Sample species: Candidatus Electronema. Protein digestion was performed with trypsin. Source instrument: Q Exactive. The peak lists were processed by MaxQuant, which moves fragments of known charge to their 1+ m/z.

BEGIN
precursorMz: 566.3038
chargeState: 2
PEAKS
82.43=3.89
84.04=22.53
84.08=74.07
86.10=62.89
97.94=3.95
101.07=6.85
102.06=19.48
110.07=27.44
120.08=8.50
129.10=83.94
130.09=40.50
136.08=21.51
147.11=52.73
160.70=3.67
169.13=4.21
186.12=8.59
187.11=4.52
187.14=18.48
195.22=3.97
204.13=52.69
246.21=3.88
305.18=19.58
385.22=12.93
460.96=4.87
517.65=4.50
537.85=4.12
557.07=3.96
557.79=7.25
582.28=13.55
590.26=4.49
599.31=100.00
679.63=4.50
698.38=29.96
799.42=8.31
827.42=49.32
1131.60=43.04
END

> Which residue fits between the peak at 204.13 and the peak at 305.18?
With a residue mass of 101.05, threonine (T) matches the gap of 101.05.

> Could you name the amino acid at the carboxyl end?
K, lysine.

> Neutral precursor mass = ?
By the relation M = (m/z − 1.00728) × 2, M is 1130.593 Da.

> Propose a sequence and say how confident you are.
RIDVDVETGK (confidence 99%)

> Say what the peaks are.
| m/z | ion |
|---|---|
| 84.04 | Imm-E-H2O |
| 84.08 | Imm-K-NH3 |
| 86.10 | Imm-L/I |
| 102.06 | Imm-E |
| 129.10 | y1-H2O+ |
| 130.09 | y1-NH3+ |
| 147.11 | y1+ |
| 186.12 | y2-H2O+ |
| 187.11 | y2-NH3+ |
| 204.13 | y2+ |
| 305.18 | y3+ |
| 385.22 | b3+ |
| 557.79 | p-NH3++ |
| 582.28 | b5-NH3+ |
| 599.31 | b5+ |
| 698.38 | b6+ |
| 827.42 | b7+ |
| 1131.60 | p+ |